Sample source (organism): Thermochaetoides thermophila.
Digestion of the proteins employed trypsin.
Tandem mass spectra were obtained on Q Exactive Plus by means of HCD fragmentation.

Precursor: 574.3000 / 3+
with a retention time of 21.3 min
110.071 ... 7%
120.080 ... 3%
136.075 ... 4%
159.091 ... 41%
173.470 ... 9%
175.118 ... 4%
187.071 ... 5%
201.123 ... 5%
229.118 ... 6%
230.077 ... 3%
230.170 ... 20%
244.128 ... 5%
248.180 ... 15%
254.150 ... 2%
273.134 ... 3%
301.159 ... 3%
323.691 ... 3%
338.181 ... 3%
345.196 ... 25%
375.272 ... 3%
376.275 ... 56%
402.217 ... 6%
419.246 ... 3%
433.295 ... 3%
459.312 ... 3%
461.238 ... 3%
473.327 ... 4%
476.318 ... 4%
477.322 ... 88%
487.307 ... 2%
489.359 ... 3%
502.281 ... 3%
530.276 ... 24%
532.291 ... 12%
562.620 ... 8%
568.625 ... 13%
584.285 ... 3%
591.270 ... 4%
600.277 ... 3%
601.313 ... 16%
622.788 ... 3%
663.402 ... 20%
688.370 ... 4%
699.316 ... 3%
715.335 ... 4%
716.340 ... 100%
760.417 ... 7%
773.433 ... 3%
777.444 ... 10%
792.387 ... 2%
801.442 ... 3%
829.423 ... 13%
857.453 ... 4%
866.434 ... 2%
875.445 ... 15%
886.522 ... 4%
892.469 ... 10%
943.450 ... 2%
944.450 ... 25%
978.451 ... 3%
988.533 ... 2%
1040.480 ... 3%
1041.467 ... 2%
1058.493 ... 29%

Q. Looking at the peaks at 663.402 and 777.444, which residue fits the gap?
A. gap=114.042; residue=asparagine (N); residue mass=114.043

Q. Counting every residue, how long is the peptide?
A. Residues: 11.

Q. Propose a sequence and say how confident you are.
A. (+229.16)-N(+0.98)GQADIDNWTK(+229.16), probability 0.99

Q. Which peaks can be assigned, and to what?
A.
| m/z | ion |
|---|---|
| 376.275 | y1 |
| 477.322 | y2 |
| 663.402 | y3 |
| 777.444 | y4 |
| 892.469 | y5 |
| 345.196 | b1 |
| 402.217 | b2 |
| 530.276 | b3 |
| 601.313 | b4 |
| 716.340 | b5 |
| 829.423 | b6 |
| 944.450 | b7 |
| 1058.493 | b8 |
| 459.312 | y2-H2O |
| 323.691 | y3-NH3²⁺ |
| 760.417 | y4-NH3 |
| 875.445 | y5-NH3 |
| 988.533 | y6-NH3 |
| 584.285 | b4-NH3 |
| 699.316 | b5-NH3 |
| 1040.480 | b8-H2O |
| 1041.467 | b8-NH3 |
| 502.281 | a3 |
| 568.625 | precursor-NH3³⁺ |
| 187.071 | internal AD |
| 201.123 | internal DI-CO |
| 229.118 | internal DI |
| 230.077 | internal DN |
| 159.091 | imm. W |
| 230.170 | intact tag |

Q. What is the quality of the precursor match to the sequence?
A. From the calculated m/z, 574.3017, an error of -3.0 ppm follows.

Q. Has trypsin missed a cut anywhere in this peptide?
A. It has none.